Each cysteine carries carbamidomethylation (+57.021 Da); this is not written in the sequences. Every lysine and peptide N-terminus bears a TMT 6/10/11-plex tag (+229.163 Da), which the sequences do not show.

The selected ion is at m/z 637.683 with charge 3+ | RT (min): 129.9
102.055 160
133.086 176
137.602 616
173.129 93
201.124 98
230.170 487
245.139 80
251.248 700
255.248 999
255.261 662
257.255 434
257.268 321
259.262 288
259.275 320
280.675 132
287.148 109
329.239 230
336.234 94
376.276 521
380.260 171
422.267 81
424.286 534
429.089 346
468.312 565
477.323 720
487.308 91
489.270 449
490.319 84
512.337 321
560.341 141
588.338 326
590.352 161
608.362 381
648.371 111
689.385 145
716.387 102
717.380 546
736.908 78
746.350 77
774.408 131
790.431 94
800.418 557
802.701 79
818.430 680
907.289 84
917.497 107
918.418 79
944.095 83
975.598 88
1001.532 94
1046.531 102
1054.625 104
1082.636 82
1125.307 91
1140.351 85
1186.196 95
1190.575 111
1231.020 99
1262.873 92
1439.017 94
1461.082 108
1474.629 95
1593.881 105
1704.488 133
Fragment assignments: Imm-E (102.055), cleaved tag (230.170), b1+ (329.239), y1+ (376.276), y2+ (477.323), b2+ (489.270), a3+ (560.341), b3+ (588.338), y3-H2O+ (590.352), y3+ (608.362), a4+ (689.385), b4+ (717.380), a5+ (790.431), b5-H2O+ (800.418), b5+ (818.430), b6+ (917.497), b7+ (1046.531)
Likeliest peptide: VCVETVESGLMTK
Confidence in the match: 99%
Lower-ranked matches: none
Chemical formula: C76[13C]8H145N17[15N]2O26S2 | Matched intensity: 38% | Backbone bonds with an ion: 10 of 12 | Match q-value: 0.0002 | Source protein: Isocitrate dehydrogenase [NADP] (A0A3Q2DA04) | Location: 403-415 | Taxon: Cyprinodon variegatus | Order not shown by the fragments: S8-L10

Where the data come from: This one is from Cyprinodon variegatus. Conditions of this sample: run type: fraction series; material: liver; sex: male; TMT mix: 5 ethinyl estradiol 100 ng/L pools and 5 solvent control (DMSO) pools; time: 7 days exposure. Digest: trypsin. Spectra from LTQ Orbitrap Elite.